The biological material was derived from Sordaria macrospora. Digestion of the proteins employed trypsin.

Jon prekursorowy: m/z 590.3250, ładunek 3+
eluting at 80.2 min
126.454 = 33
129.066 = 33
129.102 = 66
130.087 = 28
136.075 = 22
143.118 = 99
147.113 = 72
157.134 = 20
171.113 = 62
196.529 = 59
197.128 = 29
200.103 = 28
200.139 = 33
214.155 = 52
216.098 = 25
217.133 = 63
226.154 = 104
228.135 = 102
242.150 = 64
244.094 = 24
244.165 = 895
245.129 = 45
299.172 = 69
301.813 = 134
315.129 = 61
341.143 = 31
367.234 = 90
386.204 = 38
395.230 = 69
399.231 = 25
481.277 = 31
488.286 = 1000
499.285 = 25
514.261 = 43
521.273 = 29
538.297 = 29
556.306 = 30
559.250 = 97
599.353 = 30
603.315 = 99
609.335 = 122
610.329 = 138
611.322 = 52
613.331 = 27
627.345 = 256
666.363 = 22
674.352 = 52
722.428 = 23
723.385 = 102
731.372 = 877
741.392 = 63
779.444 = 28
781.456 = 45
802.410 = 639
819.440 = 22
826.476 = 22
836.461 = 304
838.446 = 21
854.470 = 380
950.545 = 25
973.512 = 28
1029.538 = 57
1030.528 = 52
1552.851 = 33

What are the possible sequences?
QLGISGALGGLAGADPFPK
Est. probability: 0.99

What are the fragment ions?
129.066 is int(GA); 129.102 is y1-H2O+; 130.087 is y1-NH3+; 143.118 is int(LG-CO); 147.113 is y1+; 171.113 is int(LG); 200.103 is int(AGA); 214.155 is a2+; 216.098 is int(SGA); 217.133 is int(PF-CO); 226.154 is y2-H2O+; 228.135 is int(LGG); 242.150 is b2+; 244.094 is int(GAD); 244.165 is y2+; 245.129 is int(PF); 299.172 is b3+; 315.129 is int(AGAD); 341.143 is int(GADP); 395.230 is b4-NH3+; 481.277 is b5-H2O+; 488.286 is y4+; 499.285 is b5+; 538.297 is b6-H2O+; 556.306 is b6+; 599.353 is a7+; 603.315 is y5+; 609.335 is b7-H2O+; 627.345 is b7+; 674.352 is y6+; 722.428 is b8-H2O+; 731.372 is y7+; 779.444 is b9-H2O+; 802.410 is y8+; 826.476 is a10+; 836.461 is b10-H2O+; 854.470 is b10+; 1029.538 is y11+

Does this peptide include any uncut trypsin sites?
No site was missed.